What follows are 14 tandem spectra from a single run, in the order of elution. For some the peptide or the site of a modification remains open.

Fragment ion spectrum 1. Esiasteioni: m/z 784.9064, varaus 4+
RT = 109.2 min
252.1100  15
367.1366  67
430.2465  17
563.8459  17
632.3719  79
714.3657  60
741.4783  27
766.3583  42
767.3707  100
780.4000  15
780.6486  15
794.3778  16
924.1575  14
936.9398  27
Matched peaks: 252.11 b3 | 367.14 b4 | 563.85 y10(2+) | 632.37 y11(2+) | 741.48 y7 | 780.40 prec-NH3(4+) | 780.65 prec-NH3(4+) 13C | 936.94 b17(2+)
Ranking:
1) GGHDPYKVYAAYHEAVNHKEQPTVILAK picked at isotope +1: 60%
2) another sequence or form: 40%

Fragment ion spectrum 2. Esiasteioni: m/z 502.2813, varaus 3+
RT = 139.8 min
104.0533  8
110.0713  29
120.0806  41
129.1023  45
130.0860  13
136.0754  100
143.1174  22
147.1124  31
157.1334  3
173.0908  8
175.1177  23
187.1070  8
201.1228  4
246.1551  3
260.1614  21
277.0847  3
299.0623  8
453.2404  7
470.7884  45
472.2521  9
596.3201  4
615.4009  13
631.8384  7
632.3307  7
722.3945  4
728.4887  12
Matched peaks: 110.07 H immonium | 175.12 y1 | 246.16 y2 | 472.25 y4 | 596.32 y10(2+) | 631.84 y11(2+) | 722.39 y6
Ranking:
1) AGIAVEQLHLPEAR picked at isotope +1: 90%

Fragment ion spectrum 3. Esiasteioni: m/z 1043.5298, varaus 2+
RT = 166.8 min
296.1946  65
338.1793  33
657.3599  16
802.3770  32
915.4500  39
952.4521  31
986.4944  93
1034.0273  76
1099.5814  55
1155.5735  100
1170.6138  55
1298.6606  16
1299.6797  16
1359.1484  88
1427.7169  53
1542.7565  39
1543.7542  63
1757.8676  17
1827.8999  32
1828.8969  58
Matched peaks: 338.18 y2 | 657.36 b6 | 802.38 y6 | 915.45 y7 | 986.49 y8 | 1034.03 prec-NH3(2+) | 1099.58 y9 | 1170.61 y10 | 1298.66 y11 | 1427.72 y12 | 1542.76 y13 | 1543.75 y13 13C | 1827.90 y16 | 1828.90 y16 13C
Ranking:
1) KQATLDEQALALTAYEYR picked at isotope +2: 75%
2) KQ[+0.9840]ATLDEQALALTAYEYR picked at isotope +1: 15%
3) another sequence or form: 10%
Deamidation and a 13C precursor both add about 1 Da.

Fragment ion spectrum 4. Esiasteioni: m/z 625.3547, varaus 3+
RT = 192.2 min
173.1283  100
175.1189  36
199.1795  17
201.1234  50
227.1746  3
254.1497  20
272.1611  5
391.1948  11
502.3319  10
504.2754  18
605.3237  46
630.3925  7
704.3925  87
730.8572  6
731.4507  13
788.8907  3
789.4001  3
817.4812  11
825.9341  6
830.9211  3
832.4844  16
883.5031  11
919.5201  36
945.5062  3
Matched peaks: 175.12 y1 | 254.15 b3-H2O | 272.16 b3 | 502.33 y4 | 630.39 y5 | 731.45 y6 | 832.48 y7 | 919.52 y8
Ranking:
1) ASLIENINVSTTQTLLR picked at isotope +1: 90%

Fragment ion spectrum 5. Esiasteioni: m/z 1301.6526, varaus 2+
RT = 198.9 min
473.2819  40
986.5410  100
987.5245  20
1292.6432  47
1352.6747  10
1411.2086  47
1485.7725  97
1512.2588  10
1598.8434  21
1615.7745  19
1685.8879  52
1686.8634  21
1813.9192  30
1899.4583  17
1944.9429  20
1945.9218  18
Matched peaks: 473.28 y4 | 986.54 y10 | 1292.64 prec-NH3(2+) | 1485.77 y15 | 1598.84 y16 | 1615.77 b14 | 1685.89 y17 | 1813.92 y18 | 1944.94 y19
Ranking:
1) KMSFYMQSLGEEAIGSGQALALNR picked at isotope +1: 90%

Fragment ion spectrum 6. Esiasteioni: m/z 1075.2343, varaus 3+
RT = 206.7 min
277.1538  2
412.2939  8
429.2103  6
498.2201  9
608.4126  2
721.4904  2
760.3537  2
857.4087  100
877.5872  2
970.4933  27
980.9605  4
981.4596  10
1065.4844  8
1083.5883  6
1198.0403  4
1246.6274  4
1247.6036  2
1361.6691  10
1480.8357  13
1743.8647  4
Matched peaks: 277.15 internal-YI | 412.29 b4 | 429.21 y8(2+) | 498.22 internal-PEGVD | 608.41 b6 | 721.49 b7 | 760.35 y7 | 857.41 y8 | 877.59 b9 | 970.49 y9 | 1083.59 y10 | 1246.63 y11 | 1361.67 y12 | 1480.84 b15 | 1743.86 y16
Ranking:
1) KLGIPVIGVVDTNSSPEGVDYIIPGNDDAIR: 90%

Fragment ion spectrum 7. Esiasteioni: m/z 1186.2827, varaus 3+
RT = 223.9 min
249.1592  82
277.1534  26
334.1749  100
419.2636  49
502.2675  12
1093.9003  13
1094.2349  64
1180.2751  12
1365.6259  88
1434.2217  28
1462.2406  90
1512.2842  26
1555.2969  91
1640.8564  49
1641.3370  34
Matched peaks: 249.16 a2 | 277.15 b2 | 334.17 b3 | 1093.90 y32(3+) | 1094.23 y32(3+) 13C | 1180.28 prec-NH3(3+) | 1462.24 y28(2+) | 1555.30 y30(2+)
Ranking:
1) YIGISVGGEDEVLKDGATIHDTQSALVLEDLIGK picked at isotope +1: 60%
2) another sequence or form: 40%

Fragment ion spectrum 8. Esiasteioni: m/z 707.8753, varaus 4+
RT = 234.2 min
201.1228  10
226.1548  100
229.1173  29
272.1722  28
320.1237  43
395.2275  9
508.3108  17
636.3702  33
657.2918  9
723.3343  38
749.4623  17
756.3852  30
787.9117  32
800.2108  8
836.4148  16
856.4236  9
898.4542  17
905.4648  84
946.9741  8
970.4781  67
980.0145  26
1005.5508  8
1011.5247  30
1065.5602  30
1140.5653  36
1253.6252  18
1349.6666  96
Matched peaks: 201.12 a2 | 226.15 internal-PK | 229.12 b2 | 395.23 y3 | 508.31 y4 | 636.37 y5 | 749.46 y6 | 787.91 y13(2+) | 905.46 y24(3+) | 946.97 b18(2+) | 980.01 y17(2+) | 1011.52 b10 | 1349.67 y11
Ranking:
1) LN[+0.9840]GYLHAVAALEPKPDSDWLQLTFK picked at isotope +1: 90%

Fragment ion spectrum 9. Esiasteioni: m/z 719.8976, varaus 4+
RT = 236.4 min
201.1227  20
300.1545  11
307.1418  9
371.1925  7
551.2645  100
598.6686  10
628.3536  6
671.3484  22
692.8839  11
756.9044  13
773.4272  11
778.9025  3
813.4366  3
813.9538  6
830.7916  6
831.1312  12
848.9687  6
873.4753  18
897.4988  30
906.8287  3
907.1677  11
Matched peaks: 300.15 internal-VEA | 371.19 internal-LQE | 598.67 y16(3+) | 628.35 y11(2+) | 692.88 y12(2+) | 756.90 y13(2+) | 813.44 y14(2+) | 830.79 y23(3+) | 831.13 y23(3+) 13C | 848.97 y15(2+) | 873.48 y24(3+) | 897.50 y16(2+)
Ranking:
1) SAVQSVGPKDLPALQEQVEAIIAEARR picked at isotope +1: 90%

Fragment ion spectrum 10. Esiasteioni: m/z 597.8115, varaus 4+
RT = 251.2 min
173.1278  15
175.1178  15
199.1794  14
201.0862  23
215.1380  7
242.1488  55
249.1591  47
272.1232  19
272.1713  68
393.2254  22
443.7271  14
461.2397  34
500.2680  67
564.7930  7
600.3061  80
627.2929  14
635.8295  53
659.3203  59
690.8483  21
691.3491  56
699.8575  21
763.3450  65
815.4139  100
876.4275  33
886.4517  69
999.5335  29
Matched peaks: 175.12 y1 | 201.09 internal-AE | 242.15 internal-LQ | 249.16 a2 | 272.12 internal-AAE | 393.23 y3 | 443.73 y8(2+) | 500.27 y9(2+) | 564.79 y10(2+) | 600.31 y11(2+) | 635.83 y12(2+) | 659.32 y5 | 690.85 y13-H2O(2+) | 691.35 y13-NH3(2+) | 699.86 y13(2+) | 763.35 b6 | 815.41 y7 | 876.43 b7 | 886.45 y8 | 999.53 y9
Ranking:
1) YIEDELILQAAELAGVHEFAR picked at isotope +1: 99%

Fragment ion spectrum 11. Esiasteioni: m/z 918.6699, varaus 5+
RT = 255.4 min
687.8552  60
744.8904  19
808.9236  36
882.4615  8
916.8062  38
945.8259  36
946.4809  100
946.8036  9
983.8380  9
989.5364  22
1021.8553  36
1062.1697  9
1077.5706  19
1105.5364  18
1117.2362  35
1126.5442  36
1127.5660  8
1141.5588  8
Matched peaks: 687.86 y12(2+) | 808.92 y14(2+) | 882.46 y15(2+) | 916.81 y23(3+) | 945.83 y24(3+) | 946.48 y16(2+) | 1021.86 y26(3+) | 1126.54 b10 | 1141.56 y19(2+)
Ranking:
1) AVFLDHQSLDLGDLDLSPLKQQFDQFELFAATRPEQVAER picked at isotope +2: 60%
2) another sequence or form: 40%

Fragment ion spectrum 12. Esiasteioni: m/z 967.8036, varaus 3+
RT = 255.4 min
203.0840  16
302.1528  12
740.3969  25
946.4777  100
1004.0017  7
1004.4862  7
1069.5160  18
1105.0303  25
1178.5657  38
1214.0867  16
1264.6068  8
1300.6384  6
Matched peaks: 203.08 b2 | 302.15 b3 | 740.40 y12(2+) | 946.48 y16(2+) | 1004.00 y17(2+) | 1069.52 y18(2+) | 1105.03 y19(2+) | 1178.57 y20(2+) | 1214.09 y21(2+) | 1264.61 y22(2+)
Ranking:
1) AMVATAFAMDPEADGFEALRLEFLER picked at isotope +1: 90%

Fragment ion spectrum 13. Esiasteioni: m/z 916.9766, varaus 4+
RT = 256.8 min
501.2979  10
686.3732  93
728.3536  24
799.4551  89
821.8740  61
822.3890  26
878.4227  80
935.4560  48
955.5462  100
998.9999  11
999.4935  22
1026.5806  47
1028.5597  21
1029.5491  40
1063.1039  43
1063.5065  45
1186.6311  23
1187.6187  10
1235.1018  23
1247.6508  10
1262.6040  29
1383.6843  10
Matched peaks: 686.37 y6 | 799.46 y7 | 821.87 b14(2+) | 878.42 b15(2+) | 955.55 y9 | 999.00 b17(2+) | 999.49 b17(2+) 13C | 1026.58 y10 | 1262.60 b22(2+)
Ranking:
1) HLEQQHQALANDEQLLQQGLNDLAGVLPEEALK picked at isotope +2: 85%
2) another sequence or form: 15%

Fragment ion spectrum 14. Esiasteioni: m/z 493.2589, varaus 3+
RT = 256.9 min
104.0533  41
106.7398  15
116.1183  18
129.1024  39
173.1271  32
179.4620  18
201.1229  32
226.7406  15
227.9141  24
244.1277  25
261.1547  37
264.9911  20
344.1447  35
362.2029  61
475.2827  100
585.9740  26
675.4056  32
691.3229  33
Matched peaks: 104.05 M immonium | 129.10 y1-H2O | 173.13 internal-SI-CO | 201.12 internal-SI | 244.13 y2-NH3 | 261.15 y2 | 344.14 internal-DID | 362.20 y3 | 475.28 y4 | 675.41 y6
Ranking:
1) VDIDDLMSILTNK picked at isotope +1: 90%

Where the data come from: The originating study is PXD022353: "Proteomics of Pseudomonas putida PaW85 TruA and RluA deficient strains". Species: Pseudomonas putida KT2440. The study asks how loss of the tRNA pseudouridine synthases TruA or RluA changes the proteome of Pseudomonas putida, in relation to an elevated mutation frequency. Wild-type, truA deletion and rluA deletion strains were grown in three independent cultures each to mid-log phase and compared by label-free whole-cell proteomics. Sample conditions: strain: PaW85 (KT2440 isogenic); material: whole cells; genotype: wild type; medium: M9 glucose + casamino acids; time: mid-log phase. Proteolysis was carried out with trypsin. Note that the instrument was LTQ Orbitrap XL.